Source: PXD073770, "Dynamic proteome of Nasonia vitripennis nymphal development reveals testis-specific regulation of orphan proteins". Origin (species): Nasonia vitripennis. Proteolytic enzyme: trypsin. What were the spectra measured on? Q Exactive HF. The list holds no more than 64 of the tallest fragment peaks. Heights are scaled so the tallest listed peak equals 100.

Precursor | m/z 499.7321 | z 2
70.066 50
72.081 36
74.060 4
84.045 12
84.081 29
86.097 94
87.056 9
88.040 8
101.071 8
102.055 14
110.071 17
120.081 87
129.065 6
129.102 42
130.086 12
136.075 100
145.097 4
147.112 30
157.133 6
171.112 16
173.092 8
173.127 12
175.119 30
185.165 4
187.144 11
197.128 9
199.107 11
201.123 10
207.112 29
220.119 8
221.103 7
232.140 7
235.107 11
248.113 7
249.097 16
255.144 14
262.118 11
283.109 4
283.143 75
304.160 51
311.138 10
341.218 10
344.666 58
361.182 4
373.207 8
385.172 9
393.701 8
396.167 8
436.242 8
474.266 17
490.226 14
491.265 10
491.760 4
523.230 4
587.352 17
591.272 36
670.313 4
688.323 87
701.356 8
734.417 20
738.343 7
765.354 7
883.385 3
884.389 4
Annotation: 175.119 -> y1 +R, 304.160 -> y2 +E, 490.226 -> y4 +AD, 591.272 -> y5 +T, 688.323 -> y6 +P, 344.666 -> y6^2, 311.138 -> b2 +YF, 670.313 -> y6-H2O, 283.143 -> a2, 145.097 -> TA-CO internal, 171.112 -> PT-CO internal, 173.092 -> TA internal, 199.107 -> PT internal, 385.172 -> PTAD internal, 70.066 -> P immonium, 74.060 -> T immonium, 84.045 -> E-H2O immonium, 88.040 -> D immonium, 102.055 -> E immonium, 120.081 -> F immonium, 136.075 -> Y immonium
Likeliest peptide: YFPTADER (confidence 99%)
Modified residues: none | Molecular formula: C45H63N11O15 | Precursor error: -0.9 ppm | Explained intensity: 53% | Bonds covered: 5 of 7 | Order taken from the database: Y1-F2, A5-D6